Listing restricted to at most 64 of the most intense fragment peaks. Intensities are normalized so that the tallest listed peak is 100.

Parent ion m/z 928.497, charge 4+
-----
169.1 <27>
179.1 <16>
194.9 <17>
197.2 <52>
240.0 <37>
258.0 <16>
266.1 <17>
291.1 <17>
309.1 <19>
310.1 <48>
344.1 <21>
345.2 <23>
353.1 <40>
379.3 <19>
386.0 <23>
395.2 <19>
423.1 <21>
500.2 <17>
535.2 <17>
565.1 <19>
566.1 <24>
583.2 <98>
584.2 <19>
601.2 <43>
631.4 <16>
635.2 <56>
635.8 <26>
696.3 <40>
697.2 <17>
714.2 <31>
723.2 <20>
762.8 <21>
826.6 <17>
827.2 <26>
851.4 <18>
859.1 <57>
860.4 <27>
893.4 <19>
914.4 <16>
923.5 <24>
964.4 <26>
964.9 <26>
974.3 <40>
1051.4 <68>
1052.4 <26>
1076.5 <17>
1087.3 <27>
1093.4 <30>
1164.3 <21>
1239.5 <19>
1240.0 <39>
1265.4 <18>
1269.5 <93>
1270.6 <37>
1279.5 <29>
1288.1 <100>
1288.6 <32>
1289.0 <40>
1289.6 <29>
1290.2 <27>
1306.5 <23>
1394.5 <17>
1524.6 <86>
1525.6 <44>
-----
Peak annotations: {"y5": 631.4, "y7": 860.4, "y8": 974.3, "y11": 1269.5, "y11++": 635.2, "y14": 1524.6, "y14++": 762.8, "y23++": 1240.0, "y24++": 1288.1, "y24+++": 859.1, "b2": 258.0, "b3": 386.0, "b4": 500.2, "b5": 601.2, "b6": 714.2, "b2-H2O": 240.0, "b5-H2O": 583.2, "b6-H2O": 696.3, "b8-NH3": 893.4, "b18-H2O++": 964.4, "y11 M+1": 1270.6, "y14 M+1": 1525.6}
Peptide: [Acetyl]-SQQNTLPVILPPALSQESLKPASPPTNTQQEQVK
P(correct): 0.90
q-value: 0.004
Order not fixed by the main ion series: S1-Q2, P7-L10, P12-K20, P21-S23, P24-T26, T28-Q29, Q30-K34

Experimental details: The digest was prepared with trypsin. Precursors were fragmented using HCD. The fragment scans are low resolution (about ±0.5 m/z).